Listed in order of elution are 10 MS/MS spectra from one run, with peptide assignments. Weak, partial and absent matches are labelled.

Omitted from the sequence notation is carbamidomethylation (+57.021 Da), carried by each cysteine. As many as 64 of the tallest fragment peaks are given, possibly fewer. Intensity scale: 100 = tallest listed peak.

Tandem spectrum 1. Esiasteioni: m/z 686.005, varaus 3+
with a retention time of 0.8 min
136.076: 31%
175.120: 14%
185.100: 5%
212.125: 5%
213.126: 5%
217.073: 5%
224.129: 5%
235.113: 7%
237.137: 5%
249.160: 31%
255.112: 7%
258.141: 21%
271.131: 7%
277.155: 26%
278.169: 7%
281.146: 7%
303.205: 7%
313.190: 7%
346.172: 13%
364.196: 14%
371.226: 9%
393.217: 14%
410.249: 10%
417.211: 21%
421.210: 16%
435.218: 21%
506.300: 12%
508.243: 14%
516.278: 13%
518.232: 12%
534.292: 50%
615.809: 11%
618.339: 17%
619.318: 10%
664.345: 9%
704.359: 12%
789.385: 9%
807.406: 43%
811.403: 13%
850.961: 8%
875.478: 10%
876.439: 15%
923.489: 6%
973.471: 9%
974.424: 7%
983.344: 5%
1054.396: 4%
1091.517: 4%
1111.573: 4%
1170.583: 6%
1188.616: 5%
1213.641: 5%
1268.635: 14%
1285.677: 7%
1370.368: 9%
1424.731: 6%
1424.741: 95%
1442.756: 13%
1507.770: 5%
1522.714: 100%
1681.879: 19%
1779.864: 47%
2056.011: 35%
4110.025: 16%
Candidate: YISAVPPPTRS[Phospho]PPHVSDR, strong
Formula: C88H139N26O29P | Measured neutral mass: 2054.993 Da
Ion assignments:
ion	m/z
immonium Y	136.076
y1	175.120
a2	249.160
b2	277.155
b3-H2O	346.172
int ISAV	371.226
b4-H2O	417.211
b4	435.218
a5	506.300
b5-H2O	516.278
b5	534.292
y11-H3PO4++	615.809
y12-H3PO4++	664.345
y7-H2O	789.385
y7	807.406
y14++	811.403
y8-H3PO4	876.439
y8	974.424
y13-H3PO4	1424.741
y13	1522.714
y16-H3PO4	1681.879
y16	1779.864
p	2056.011

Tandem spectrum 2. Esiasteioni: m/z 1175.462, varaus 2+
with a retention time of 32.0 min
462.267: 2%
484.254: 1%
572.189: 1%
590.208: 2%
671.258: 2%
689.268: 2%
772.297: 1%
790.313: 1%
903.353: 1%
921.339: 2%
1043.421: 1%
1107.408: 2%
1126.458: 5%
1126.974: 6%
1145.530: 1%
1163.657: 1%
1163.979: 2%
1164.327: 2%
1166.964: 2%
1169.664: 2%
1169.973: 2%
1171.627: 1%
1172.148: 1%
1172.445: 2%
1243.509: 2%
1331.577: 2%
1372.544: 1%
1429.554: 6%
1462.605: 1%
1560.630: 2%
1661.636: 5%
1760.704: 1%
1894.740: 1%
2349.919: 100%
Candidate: SESGGGDVTMGEAENEFAGS[Phospho]PNK, strong
Formula: C91H141N26O43PS | Measured neutral mass: 2348.909 Da
Ion assignments:
ion	m/z
y5-H3PO4	484.254
b7-H2O	572.189
b7	590.208
b8-H2O	671.258
b8	689.268
b9-H2O	772.297
b9	790.313
b10-H2O	903.353
b10	921.339
y9	1043.421
b12	1107.408
p-H3PO4++	1126.458
y11-H3PO4	1145.530
p-NH3++	1166.964
y10	1172.445
y11	1243.509
y13-H3PO4	1331.577
y12	1372.544
y13	1429.554
y14-H3PO4	1462.605
y14	1560.630
y15	1661.636
y16	1760.704
b20-H3PO4	1894.740

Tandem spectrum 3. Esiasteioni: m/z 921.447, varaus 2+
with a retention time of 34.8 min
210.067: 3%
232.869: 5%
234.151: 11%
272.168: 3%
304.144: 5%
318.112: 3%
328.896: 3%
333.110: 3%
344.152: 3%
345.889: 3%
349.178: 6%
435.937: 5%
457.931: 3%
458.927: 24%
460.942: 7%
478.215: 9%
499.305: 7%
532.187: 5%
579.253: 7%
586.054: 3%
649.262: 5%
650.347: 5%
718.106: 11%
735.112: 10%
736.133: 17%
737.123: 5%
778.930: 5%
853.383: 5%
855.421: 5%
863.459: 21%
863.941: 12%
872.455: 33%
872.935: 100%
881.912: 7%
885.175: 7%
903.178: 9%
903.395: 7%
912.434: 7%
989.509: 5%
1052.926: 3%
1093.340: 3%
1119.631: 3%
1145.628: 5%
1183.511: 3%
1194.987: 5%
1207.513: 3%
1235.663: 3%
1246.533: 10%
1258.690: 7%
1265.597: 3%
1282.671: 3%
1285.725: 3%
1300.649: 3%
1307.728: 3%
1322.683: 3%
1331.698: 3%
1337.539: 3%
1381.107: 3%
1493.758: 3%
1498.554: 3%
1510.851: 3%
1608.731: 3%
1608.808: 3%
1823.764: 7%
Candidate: T[Phospho]SSEVIRPSLLTEDSK, moderate; or TSS[Phospho]EVIRPSLLTEDSK, very weak; or TS[Phospho]SEVIRPSLLTEDSK, very weak
The site of the modification is ambiguous.
Measured neutral mass: 1840.879 Da
Ion assignments, assuming the first:
ion	m/z
y3	349.178
y4	478.215
y5	579.253
b7	853.383
p-H3PO4++	872.455
p-H2O++	912.434
y9	989.509
y10	1145.628
y11	1258.690
b14	1608.731

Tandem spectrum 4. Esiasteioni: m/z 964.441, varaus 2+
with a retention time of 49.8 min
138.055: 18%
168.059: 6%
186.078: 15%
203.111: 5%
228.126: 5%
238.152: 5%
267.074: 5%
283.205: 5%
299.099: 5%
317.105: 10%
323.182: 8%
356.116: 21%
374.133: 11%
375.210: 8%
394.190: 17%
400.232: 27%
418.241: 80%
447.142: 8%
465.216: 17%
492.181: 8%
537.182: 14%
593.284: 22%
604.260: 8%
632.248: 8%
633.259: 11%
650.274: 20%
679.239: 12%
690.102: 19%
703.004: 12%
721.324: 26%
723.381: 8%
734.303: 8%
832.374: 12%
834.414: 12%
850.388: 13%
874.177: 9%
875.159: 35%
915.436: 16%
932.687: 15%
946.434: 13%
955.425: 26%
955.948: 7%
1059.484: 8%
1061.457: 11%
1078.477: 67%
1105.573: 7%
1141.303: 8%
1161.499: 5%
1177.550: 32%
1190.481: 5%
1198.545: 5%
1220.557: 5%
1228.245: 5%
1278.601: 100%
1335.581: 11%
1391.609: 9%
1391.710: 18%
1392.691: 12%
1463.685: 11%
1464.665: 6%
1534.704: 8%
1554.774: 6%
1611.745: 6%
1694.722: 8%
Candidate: DNSGYLTVDELQQACSK, very strong
Formula: C79H126N22O32S | Measured neutral mass: 1926.867 Da
Ion assignments:
ion	m/z
b3-H2O	299.099
b3	317.105
b4-H2O	356.116
b4	374.133
y4	465.216
b6-NH3	633.259
b6	650.274
y6	721.324
b7-NH3	734.303
b8-H2O	832.374
y7	834.414
b8	850.388
y8-NH3	946.434
p-H2O++	955.425
y9-NH3	1061.457
y9	1078.477
y10	1177.550
y11	1278.601
b12	1335.581
y12	1391.710
b13	1463.685
b14	1534.704
y13	1554.774
y14	1611.745
b15	1694.722

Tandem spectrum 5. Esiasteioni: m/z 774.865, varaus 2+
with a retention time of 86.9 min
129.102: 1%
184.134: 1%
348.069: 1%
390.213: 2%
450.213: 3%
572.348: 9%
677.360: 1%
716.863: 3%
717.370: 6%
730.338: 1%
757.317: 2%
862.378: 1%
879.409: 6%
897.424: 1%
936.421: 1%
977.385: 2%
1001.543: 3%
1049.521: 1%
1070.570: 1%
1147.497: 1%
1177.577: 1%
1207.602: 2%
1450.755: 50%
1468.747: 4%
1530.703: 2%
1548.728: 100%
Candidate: RSHS[Phospho]NISDGIQVR, strong; or RS[Phospho]HSNISDGIQVR, very weak
The site of the modification is ambiguous.
Formula: C59H102N23O24P | Measured neutral mass: 1547.715 Da
Ion assignments, assuming the first:
ion	m/z
b4-H3PO4	450.213
y5	572.348
b6-H3PO4	677.360
b6-H2O	757.317
b8-H3PO4	879.409
b9-H3PO4	936.421
b8	977.385
y9	1001.543
b10-H3PO4	1049.521
y10-H3PO4	1070.570
b10	1147.497
b11-H3PO4	1177.577
y11-H3PO4	1207.602
p	1548.728

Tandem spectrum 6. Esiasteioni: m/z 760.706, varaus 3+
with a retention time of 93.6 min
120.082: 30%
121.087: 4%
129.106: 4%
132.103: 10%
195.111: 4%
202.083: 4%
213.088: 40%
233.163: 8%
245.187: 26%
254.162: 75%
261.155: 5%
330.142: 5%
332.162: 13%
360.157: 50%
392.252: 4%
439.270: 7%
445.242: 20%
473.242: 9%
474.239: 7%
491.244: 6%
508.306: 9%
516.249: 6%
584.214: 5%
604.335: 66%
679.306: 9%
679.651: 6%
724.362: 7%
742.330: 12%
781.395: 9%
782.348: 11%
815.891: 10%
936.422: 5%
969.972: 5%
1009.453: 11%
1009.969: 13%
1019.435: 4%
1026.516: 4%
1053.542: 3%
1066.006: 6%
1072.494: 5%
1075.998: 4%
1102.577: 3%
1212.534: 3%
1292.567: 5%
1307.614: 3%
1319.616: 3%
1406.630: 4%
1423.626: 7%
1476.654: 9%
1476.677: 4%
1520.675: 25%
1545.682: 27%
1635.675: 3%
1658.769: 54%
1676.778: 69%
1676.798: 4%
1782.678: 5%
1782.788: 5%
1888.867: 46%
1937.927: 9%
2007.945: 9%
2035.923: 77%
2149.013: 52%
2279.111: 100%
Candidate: RPGKS[Phospho]PVSNSQNSGSIPDFLL, very weak; or RPGKSPVSNSQNS[Phospho]GSIPDFLL, very weak; or RPGKSPVSNS[Phospho]QNSGSIPDFLL, very weak; or RPGKSPVS[Phospho]NSQNSGSIPDFLL, very weak
The site of the modification is ambiguous.
Measured neutral mass: 2279.096 Da
Ion assignments, assuming the first:
ion	m/z
immonium F	120.082
immonium F M+1	121.087
y1	132.103
int SN	202.083
int PD	213.088
y2	245.187
b2	254.162
int NSQ	330.142
int PDF	360.157
y3	392.252
int IPDF	473.242
b5-H3PO4	508.306
y5	604.335
b15++	782.348
b18-NH3++	936.422
b19-H2O++	1009.453
b19-NH3++	1009.969
b20-H2O++	1066.006
b10-H2O	1072.494
b14	1476.654
b15-H2O	1545.682
b16-H2O	1658.769
b16	1676.778
b18	1888.867
b19-H3PO4	1937.927
a19	2007.945
b19	2035.923
b20	2149.013

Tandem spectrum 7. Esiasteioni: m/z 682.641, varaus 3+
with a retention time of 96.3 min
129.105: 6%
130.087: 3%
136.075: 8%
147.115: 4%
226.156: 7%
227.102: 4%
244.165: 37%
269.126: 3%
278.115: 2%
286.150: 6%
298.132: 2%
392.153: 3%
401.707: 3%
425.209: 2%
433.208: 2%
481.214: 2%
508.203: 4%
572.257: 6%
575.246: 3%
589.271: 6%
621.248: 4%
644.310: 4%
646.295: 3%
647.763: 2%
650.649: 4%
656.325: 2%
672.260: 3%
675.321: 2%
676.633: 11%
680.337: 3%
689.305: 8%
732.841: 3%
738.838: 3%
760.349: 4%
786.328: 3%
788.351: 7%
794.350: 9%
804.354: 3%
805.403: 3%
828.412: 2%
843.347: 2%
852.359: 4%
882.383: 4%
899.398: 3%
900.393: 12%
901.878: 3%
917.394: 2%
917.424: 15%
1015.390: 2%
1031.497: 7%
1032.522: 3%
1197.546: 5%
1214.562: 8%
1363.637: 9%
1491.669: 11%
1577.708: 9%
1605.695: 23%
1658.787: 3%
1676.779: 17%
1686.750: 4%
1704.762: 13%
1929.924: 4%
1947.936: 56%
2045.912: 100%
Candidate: ERYAS[Phospho]GRDPEAYNNVPK, very strong
Formula: C84H129N26O32P | Measured neutral mass: 2044.901 Da
Ion assignments:
ion	m/z
y1-NH3	130.087
immonium Y	136.075
y1	147.115
y2-H2O	226.156
y2	244.165
b2-NH3	269.126
b2	286.150
int YNN	392.153
b7-H3PO4++	401.707
b8++	508.203
b10-H3PO4++	572.257
int PEAYN	575.246
b5-H3PO4	589.271
b10++	621.248
b6-H3PO4	646.295
b11-H2O++	647.763
p-H2O+++	676.633
y12++	680.337
b12-H3PO4++	689.305
b13-H2O++	786.328
b14-H2O++	843.347
b14++	852.359
b15++	901.878
b8-H3PO4	917.424
b8	1015.390
y9	1031.497
b11-H3PO4	1214.562
b13-H3PO4	1491.669
b14-H3PO4	1605.695
b15-H3PO4	1704.762
p	2045.912

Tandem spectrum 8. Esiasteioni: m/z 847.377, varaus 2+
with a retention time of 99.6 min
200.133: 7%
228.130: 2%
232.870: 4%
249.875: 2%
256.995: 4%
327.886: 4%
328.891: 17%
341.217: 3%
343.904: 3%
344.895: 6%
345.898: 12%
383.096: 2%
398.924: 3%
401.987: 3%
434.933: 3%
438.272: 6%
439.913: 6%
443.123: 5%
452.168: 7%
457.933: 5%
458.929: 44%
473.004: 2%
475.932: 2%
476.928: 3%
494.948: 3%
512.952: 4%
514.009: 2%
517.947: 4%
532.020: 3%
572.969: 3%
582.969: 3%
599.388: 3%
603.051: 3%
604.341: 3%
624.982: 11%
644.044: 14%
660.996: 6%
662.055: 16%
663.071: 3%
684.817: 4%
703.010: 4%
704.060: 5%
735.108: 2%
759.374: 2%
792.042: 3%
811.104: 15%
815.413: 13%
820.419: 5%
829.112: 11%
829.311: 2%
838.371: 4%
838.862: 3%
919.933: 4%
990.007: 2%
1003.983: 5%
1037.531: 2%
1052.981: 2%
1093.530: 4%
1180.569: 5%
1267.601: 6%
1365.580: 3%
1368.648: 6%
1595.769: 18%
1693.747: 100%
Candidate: NLTSSGS[Phospho]FSEAETRK, weak; or NLTSS[Phospho]GSFSEAETRK, very weak; or NLTS[Phospho]SGSFSEAETRK, very weak
The site of the modification is ambiguous.
Measured neutral mass: 1692.739 Da
Ion assignments, assuming the first:
ion	m/z
b2	228.130
y5	604.341
y13-H3PO4++	684.817
y7	820.419
p-H2O++	838.371
p-NH3++	838.862
y10-H3PO4	1093.530
y11-H3PO4	1180.569
y12-H3PO4	1267.601
y12	1365.580
y13-H3PO4	1368.648
p	1693.747

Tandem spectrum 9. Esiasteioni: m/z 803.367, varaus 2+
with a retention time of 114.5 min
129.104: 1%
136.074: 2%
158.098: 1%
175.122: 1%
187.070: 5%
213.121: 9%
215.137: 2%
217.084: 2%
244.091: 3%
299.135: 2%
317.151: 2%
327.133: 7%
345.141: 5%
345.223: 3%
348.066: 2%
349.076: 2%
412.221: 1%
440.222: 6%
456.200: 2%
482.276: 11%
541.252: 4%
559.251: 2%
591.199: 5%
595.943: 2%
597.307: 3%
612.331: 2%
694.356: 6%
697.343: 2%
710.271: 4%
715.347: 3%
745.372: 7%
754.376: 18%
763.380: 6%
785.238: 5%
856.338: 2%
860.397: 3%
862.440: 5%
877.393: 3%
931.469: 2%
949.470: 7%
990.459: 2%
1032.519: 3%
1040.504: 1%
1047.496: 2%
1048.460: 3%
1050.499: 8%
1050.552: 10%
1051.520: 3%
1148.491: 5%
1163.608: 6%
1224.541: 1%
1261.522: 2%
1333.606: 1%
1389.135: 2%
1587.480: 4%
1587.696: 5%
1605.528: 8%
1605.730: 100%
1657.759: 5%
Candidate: DAGTITSVS[Phospho]PDHGIR, very strong
Formula: C63H105N20O27P | Measured neutral mass: 1604.719 Da
Ion assignments:
ion	m/z
y1	175.122
b2	187.070
b3	244.091
b4-H2O	327.133
b4	345.141
y3	345.223
b5-H2O	440.222
y4	482.276
b6-H2O	541.252
y5	597.307
y6	694.356
b8	745.372
p-H3PO4++	754.376
y7-H3PO4	763.380
y8-H3PO4	862.440
y9-H3PO4	949.470
y10-H3PO4	1050.552
y10	1148.491
y11-H3PO4	1163.608
b12	1261.522
b14-H3PO4	1333.606

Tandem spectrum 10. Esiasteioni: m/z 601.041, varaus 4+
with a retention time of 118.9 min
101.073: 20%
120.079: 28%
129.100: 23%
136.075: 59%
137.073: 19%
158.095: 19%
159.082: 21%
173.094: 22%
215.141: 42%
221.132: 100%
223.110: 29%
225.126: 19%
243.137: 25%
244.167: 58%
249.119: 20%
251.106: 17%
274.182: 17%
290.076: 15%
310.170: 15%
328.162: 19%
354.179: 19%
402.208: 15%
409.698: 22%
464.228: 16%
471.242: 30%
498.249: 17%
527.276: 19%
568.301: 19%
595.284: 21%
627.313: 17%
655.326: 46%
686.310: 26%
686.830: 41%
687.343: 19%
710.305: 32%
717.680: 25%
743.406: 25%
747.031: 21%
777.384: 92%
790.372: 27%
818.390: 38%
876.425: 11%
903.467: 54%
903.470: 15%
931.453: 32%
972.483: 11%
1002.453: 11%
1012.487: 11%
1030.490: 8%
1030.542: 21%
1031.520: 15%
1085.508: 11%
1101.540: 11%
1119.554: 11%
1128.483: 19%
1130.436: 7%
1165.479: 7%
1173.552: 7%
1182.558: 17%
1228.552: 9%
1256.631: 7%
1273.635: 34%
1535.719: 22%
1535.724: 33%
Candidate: YSGREPQLVTAATTTRS[Phospho]EEPK, very weak; or YSGREPQLVTAAT[Phospho]TTRSEEPK, very weak; or YSGREPQLVTAATTT[Phospho]RSEEPK, very weak; or YSGREPQLVTAATT[Phospho]TRSEEPK, very weak
The site of the modification is ambiguous.
Measured neutral mass: 2400.135 Da
Ion assignments, assuming the first:
ion	m/z
immonium Q	101.073
immonium Y	136.075
a2	223.110
y2	244.167
b2	251.106
b7++	409.698
b4	464.228
y12++	686.310
y19+++	717.680
y14-H3PO4++	743.406
b7	818.390
a8	903.470
b8	931.453
b19-H3PO4++	1030.490
b9	1030.542
y10-H3PO4	1101.540
y20++	1119.554
y9	1128.483
b12-NH3	1256.631
b12	1273.635

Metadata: The sample: organism: Physcomitrella patens. Proteins were cut into peptides with trypsin. The spectra were recorded on TripleTOF 5600.